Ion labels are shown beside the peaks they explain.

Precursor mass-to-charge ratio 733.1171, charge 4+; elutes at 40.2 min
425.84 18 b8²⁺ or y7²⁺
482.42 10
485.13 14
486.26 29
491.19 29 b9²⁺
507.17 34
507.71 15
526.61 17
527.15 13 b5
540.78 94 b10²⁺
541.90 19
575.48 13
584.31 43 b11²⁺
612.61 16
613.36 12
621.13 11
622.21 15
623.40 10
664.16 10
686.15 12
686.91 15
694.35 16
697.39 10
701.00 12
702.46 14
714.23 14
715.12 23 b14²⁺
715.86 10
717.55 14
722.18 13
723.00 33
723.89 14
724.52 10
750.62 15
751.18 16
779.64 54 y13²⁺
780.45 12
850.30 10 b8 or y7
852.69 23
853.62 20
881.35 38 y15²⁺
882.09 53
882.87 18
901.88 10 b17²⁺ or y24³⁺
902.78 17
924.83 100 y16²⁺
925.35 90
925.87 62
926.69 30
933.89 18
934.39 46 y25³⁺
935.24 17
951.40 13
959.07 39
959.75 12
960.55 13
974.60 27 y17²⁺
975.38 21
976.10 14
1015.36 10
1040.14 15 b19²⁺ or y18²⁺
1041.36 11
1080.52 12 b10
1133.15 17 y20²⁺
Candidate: KPDVSHGEMVSGFGPIYNYKDTIVFK as its M+1 isotope
Conf.: probable, 90%
Other contenders: -
Formula: C135H202N32O39S | Monoisotopic mass: 2927.4528 Da | Share of listed intensity explained: 37% | Measured neutral mass: 2928.439 Da (M+1 peak)

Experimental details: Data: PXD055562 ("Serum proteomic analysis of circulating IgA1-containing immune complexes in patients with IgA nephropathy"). Species of origin: Homo sapiens. The study asks which serum proteins travel with IgA1 in circulating immune complexes in IgA nephropathy. Serum IgA1 from patients and healthy controls was purified and separated by size exclusion chromatography into three molecular forms: immune complexes, polymeric IgA1 and monomeric IgA1. Each form was proteolytically digested and its proteome profiled by LC-MS. Digested with trypsin. The spectra were recorded on LTQ Orbitrap Velos. Low-resolution MS/MS; allow 0.5 m/z on fragment masses.